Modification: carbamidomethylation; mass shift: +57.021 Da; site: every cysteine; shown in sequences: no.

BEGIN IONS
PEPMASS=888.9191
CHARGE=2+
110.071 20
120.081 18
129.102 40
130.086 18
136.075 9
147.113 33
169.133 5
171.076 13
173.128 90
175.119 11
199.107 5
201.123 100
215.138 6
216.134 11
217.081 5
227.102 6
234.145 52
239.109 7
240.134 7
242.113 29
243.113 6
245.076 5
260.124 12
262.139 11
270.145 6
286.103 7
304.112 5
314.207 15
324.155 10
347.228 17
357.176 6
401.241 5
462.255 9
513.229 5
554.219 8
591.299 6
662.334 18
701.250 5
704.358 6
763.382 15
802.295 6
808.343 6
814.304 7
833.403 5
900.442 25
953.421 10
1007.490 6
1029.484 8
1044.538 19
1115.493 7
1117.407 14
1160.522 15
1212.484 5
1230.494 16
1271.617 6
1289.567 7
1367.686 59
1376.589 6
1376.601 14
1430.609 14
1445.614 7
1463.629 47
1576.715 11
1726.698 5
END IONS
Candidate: SLISSEMEHTAEDISK, 99%
Chemical formula: C73H121N19O30S | Matched intensity: 64% | Bond coverage: 14 of 15 | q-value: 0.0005 | Order not shown by the fragments: S1-L2
Fragment matches: 147.11 y1, 234.15 y2, 347.23 y3, 462.26 y4, 591.30 y5, 662.33 y6, 763.38 y7, 900.44 y8, 1029.48 y9, 1160.52 y10, 1289.57 y11, 1376.60 y12, 1463.63 y13, 1576.72 y14, 201.12 b2, 314.21 b3, 401.24 b4, 1115.49 b10, 1430.61 b13, 129.10 y1-H2O, 130.09 y1-NH3, 216.13 y2-H2O, 1445.61 y13-H2O, 173.13 a2, 217.08 int(SE), 245.08 int(ED), 286.10 int(SSE-H2O), 304.11 int(SSE), 110.07 Imm-H

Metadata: The study's record names Spodoptera frugiperda and Trichoplusia ni. Experimental condition: strain: Sf21; material: cells; extract: tryptic peptides, high pH reversed-phase prefractionated; method: MaxQuant Andromeda peak list, HCD FTMS. Digest: trypsin. Fragment m/z values are singly charged equivalents where a charge could be assigned, and as recorded otherwise.